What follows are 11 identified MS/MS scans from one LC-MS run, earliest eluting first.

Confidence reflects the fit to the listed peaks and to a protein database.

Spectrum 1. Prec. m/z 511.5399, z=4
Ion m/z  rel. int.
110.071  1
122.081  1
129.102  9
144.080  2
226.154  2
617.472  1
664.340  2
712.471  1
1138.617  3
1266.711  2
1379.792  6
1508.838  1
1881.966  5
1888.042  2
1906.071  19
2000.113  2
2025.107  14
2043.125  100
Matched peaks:
mz,ion
1138.617,y8
1266.711,y9 +K
1379.792,y10 +L
1508.838,y11 +E
664.340,b5
1888.042,b14
2043.125,parent
110.071,Imm-H
Candidate peptides:
#1 RSYKELKHERLRKYH	90%
PTMs: none
Cleavages seen: 5 of 14
Protein: ATP synthase F(0) complex subunit f, mitochondrial (ATP5MF, Q28851)
Taxon: Bos taurus

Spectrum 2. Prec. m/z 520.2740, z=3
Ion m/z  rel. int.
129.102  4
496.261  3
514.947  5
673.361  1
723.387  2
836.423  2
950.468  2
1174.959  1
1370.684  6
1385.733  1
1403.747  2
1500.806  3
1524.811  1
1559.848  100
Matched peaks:
mz,ion
673.361,y7
836.423,y8 +Y
950.468,y9 +N
496.261,b4
723.387,b6 +IN
1370.684,b12
Candidate peptides:
#1 TRTHINYGVRGDVA	90%
PTMs: none
Cleavages seen: 5 of 13

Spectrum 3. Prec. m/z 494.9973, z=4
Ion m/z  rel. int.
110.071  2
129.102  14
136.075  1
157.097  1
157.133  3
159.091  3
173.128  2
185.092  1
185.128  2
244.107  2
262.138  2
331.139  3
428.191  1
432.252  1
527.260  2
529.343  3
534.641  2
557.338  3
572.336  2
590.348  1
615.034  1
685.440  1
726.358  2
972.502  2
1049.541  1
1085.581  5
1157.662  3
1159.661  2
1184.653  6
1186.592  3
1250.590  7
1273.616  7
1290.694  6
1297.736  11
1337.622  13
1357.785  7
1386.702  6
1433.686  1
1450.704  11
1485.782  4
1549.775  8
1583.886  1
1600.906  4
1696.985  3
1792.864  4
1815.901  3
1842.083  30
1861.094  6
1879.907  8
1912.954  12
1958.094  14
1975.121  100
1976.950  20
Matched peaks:
mz,ion
432.252,y3 +KRE
1250.590,y9
1337.622,y10 +S
1450.704,y11 +L
1549.775,y12 +V
1792.864,y14 +GW
1879.907,y15 +S
185.092,b2 +PS
428.191,b4 +GW
527.260,b5 +V
1049.541,y8-64
1186.592,y9-64
1273.616,y10-64
1386.702,y11-64
1433.686,y11-17
1485.782,y12-64
1815.901,y15-64
157.097,a2
1976.950,parent
110.071,Imm-H
136.075,Imm-Y
159.091,Imm-W
Candidate peptides:
#1 PSGWVLSHM(+15.99)ENYKKRE	90%
PTMs: oxidation on M9
Cleavages seen: 7 of 15
Protein: Cytochrome c oxidase subunit 8A, mitochondrial (COX8A, P14622)
Taxon: Bos taurus

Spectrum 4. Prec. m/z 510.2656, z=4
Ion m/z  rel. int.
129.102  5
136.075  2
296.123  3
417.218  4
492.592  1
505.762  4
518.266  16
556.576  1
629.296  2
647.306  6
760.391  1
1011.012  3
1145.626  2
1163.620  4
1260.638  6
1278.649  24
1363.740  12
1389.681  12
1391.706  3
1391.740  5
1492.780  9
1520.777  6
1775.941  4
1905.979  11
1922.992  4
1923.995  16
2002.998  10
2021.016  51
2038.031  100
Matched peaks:
mz,ion
417.218,y3 +QRN
518.266,y4 +T
647.306,y5 +E
760.391,y6 +L
1922.992,y15
1163.620,b9
1278.649,b10 +D
1391.740,b11 +L
1520.777,b12 +E
1905.979,b15 +TQR
629.296,y5-18
1775.941,y14-18
1260.638,b10-18
1363.740,a11
1492.780,a12
505.762,parent-18^4+
2038.031,parent
Candidate peptides:
#1 DEHRLRLDKDLETQRN	90%
PTMs: none
Cleavages seen: 7 of 15
Protein: non-specific serine/threonine protein kinase (TAOK1, E1BJ19)
Taxon: Bos taurus

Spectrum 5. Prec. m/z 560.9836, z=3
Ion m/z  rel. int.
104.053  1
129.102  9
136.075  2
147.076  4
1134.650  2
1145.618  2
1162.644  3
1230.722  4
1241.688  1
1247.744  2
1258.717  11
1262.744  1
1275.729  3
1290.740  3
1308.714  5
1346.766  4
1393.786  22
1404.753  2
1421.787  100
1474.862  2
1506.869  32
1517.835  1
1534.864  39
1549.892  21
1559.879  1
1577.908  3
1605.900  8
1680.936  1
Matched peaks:
mz,ion
147.076,y2 +AG
1308.714,y11
1549.892,y13 +KL
1258.717,b10
1421.787,b11 +Y
1534.864,b12 +I
1605.900,b13 +A
1241.688,b10-17
1404.753,b11-17
1517.835,b12-17
1230.722,a10
1393.786,a11
1506.869,a12
1577.908,a13
1680.936,parent
104.053,Imm-M
136.075,Imm-Y
Candidate peptides:
#1 MKLFRAQRNLYIAG	99%
PTMs: none
Cleavages seen: 6 of 13
Protein: B-cell receptor-associated protein (BCAP31, Q5E9F1)
Taxon: Bos taurus

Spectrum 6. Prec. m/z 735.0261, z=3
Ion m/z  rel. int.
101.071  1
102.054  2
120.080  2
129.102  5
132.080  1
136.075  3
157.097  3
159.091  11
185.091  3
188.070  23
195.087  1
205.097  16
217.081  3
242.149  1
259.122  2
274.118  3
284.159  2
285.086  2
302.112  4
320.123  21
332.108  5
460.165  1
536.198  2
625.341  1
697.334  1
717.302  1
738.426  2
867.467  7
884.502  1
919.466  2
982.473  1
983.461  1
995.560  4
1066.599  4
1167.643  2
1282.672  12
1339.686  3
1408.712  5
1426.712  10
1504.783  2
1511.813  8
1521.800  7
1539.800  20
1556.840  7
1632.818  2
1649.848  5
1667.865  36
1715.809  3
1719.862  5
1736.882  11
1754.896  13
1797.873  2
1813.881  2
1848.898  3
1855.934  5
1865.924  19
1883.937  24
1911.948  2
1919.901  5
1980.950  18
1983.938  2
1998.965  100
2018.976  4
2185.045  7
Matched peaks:
mz,ion
205.097,y1 +W
320.123,y2 +D
536.198,y4 +SE
1919.901,y17
2018.976,y18 +V
185.091,b2 +SP
284.159,b3 +V
625.341,b6 +GQR
738.426,b7 +I
867.467,b8 +E
995.560,b9 +K
1066.599,b10 +A
1167.643,b11 +T
1282.672,b12 +D
1339.686,b13 +G
1426.712,b14 +S
1539.800,b15 +L
1667.865,b16 +Q
1754.896,b17 +S
1883.937,b18 +E
1998.965,b19 +D
302.112,y2-18
1408.712,b14-18
1521.800,b15-18
1649.848,b16-18
1736.882,b17-18
1865.924,b18-18
1980.950,b19-18
157.097,a2
1511.813,a15
1855.934,a18
217.081,int TD
242.149,int LQ
332.108,int SED
460.165,int QSED
101.071,Imm-Q
102.054,Imm-E
159.091,Imm-W
Candidate peptides:
#1 SPVGQRIEKATDGSLQSEDW	99%
PTMs: none
Cleavages seen: 16 of 19
Protein: Target of myb1 membrane trafficking protein (TOM1, A0A3Q1MAL1)
Taxon: Bos taurus

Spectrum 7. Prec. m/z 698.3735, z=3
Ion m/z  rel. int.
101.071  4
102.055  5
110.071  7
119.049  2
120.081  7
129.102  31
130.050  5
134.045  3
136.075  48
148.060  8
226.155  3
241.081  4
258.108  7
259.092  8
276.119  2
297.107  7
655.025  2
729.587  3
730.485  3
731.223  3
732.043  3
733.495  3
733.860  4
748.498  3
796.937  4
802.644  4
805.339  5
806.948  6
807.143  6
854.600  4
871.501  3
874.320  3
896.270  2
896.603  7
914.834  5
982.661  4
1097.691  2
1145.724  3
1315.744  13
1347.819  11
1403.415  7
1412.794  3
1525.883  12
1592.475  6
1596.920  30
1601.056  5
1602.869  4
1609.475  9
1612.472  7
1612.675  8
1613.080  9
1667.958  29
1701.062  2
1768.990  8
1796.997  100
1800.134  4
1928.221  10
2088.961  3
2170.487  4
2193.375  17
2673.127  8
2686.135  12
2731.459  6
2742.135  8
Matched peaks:
mz,ion
134.045,y1 +D
297.107,y2 +Y
1315.744,b11
1412.794,b12 +P
1525.883,b13 +L
1596.920,b14 +A
1667.958,b15 +A
1796.997,b16 +E
241.081,int EE-18
259.092,int EE
102.055,Imm-E
120.081,Imm-F
136.075,Imm-Y
Candidate peptides:
#1 TARKFAREEIIPLAAEYD	90%
PTMs: none
Cleavages seen: 7 of 17
Protein: Medium-chain specific acyl-CoA dehydrogenase, mitochondrial (ACADM, Q3SZB4)
Taxon: Bos taurus

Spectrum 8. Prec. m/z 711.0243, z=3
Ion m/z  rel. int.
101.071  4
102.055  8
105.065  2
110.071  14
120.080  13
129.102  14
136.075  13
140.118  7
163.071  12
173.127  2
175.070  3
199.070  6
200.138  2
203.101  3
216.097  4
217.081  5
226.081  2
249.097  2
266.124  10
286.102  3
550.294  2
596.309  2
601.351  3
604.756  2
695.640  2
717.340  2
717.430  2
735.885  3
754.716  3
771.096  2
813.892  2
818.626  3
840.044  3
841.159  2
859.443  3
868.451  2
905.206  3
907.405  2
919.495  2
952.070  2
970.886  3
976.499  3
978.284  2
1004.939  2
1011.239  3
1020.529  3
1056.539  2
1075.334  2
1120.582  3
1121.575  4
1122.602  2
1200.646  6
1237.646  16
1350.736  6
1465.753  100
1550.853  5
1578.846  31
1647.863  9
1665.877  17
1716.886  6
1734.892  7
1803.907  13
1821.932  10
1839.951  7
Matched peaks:
mz,ion
163.071,y2 +SG
266.124,b2 +HQ
1237.646,b10
1350.736,b11 +L
1465.753,b12 +D
1578.846,b13 +L
1665.877,b14 +S
1839.951,b16 +SS
249.097,b2-17
1647.863,b14-18
1734.892,b15-18
868.451,b15-17^2+
1821.932,b16-18
1550.853,a13
175.070,int SS
199.070,int SE-18
217.081,int SE
101.071,Imm-Q
102.055,Imm-E
110.071,Imm-H
136.075,Imm-Y
Candidate peptides:
#1 HQPKILYLEDLDLSSSESG	99%
PTMs: none
Cleavages seen: 8 of 18
Protein: Family with sequence similarity 171 member B (FAM171B, A0A3Q1MIA3)
Taxon: Bos taurus

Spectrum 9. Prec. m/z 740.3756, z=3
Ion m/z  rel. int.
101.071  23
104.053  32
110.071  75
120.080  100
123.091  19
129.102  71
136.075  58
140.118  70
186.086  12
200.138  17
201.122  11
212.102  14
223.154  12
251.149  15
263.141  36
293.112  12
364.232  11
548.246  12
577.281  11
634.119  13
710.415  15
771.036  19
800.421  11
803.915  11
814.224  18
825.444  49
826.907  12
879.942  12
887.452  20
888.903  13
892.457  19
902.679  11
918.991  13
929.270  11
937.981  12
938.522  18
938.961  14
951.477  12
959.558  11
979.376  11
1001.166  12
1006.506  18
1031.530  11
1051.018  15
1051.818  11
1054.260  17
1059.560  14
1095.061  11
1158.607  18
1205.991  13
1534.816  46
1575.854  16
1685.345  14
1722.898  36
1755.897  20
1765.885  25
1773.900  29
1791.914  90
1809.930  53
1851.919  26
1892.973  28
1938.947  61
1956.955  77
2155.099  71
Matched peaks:
mz,ion
263.141,y2 +ML
710.415,b7
825.444,b8 +D
938.522,b9 +I
1158.607,b11 +GY
1534.816,b14 +KTF
1722.898,b16 +ST
1809.930,b17 +S
1956.955,b18 +M(+15.99)
1791.914,b17-18
1892.973,b18-64
1938.947,b18-18
200.138,int AK
101.071,Imm-Q
104.053,Imm-M
120.080,Imm-F
136.075,Imm-Y
Candidate peptides:
#1 PTAKQLADIGYKTFSTSM(+15.99)ML	85%
PTMs: oxidation on M18
Cleavages seen: 8 of 19
Protein: Cytochrome c oxidase assembly protein COX14 (COX14, Q1RMH3)
Taxon: Bos taurus

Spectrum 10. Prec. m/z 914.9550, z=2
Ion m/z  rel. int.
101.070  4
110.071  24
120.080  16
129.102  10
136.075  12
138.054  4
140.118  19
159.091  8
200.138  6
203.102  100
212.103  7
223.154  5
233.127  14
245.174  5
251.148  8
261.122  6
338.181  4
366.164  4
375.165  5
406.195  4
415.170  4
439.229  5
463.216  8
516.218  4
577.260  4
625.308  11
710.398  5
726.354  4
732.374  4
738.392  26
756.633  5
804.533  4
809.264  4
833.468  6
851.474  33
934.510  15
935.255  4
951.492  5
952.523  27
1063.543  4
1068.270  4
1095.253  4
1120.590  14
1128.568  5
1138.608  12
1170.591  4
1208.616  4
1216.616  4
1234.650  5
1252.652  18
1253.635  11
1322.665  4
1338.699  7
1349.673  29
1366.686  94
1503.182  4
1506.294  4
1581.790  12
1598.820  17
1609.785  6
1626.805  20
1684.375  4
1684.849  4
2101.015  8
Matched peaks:
mz,ion
203.102,y2 +PS
366.164,y3 +Y
463.216,y4 +P
577.260,y5 +N
338.181,b3 +ISH
439.229,b4 +T
625.308,b5 +W
738.392,b6 +L
851.474,b7 +L
952.523,b8 +T
1138.608,b9 +W
1252.652,b10 +N
1366.686,b11 +N
732.374,b12^2+ +P
1626.805,b13 +Y
833.468,b7-18
934.510,b8-18
1120.590,b9-18
1349.673,b11-17
1609.785,b13-17
710.398,a6
1338.699,a11
212.103,int NP
233.127,int PY-28
261.122,int PY
375.165,int NPY
415.170,int WNN
516.218,int TWNN
110.071,Imm-H
136.075,Imm-Y
159.091,Imm-W
Candidate peptides:
#1 ISHTWLLTWNNPYPS	99%
PTMs: none
Cleavages seen: 11 of 14

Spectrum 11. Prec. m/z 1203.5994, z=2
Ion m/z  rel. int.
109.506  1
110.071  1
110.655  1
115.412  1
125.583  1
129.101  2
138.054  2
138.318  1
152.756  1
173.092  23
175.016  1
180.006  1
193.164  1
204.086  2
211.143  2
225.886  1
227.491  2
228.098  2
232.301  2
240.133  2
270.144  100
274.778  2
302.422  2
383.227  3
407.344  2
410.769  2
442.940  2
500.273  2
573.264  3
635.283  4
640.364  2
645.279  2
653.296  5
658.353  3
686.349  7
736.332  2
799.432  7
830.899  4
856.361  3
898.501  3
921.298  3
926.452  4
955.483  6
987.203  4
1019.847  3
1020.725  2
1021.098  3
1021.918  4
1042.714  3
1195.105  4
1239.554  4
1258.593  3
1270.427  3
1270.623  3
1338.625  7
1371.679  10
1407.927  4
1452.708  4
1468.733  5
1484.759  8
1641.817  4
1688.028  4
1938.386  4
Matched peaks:
mz,ion
173.092,y2 +PG
270.144,y3 +P
383.227,y4 +L
640.364,y6 +KE
955.483,y8 +WE
653.296,b6
1239.554,b11
1338.625,b12 +V
240.133,b3-18
635.283,b6-18
211.143,int LP
500.273,int EKEL
573.264,int WEKE
Candidate peptides:
#1 IGSTYMLTQDEVLWEKELPPG	90%
PTMs: none
Cleavages seen: 8 of 20
Protein: Major vault protein (MVP, Q3SYU9)
Taxon: Bos taurus

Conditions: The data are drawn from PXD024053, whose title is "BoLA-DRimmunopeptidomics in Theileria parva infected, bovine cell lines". Sample organism: Bos taurus. Immunopeptidomics of Theileria parva-infected bovine lymphocyte cell lines with defined BoLA genotypes, to identify parasite peptides presented by BoLA-I and BoLA-DR as candidate T-cell antigens. These runs hold BoLA-DR (ILA-21) eluted peptides from individual cell lines, split into pooled odd and even HPLC fractions. The peptides were measured without protease digestion.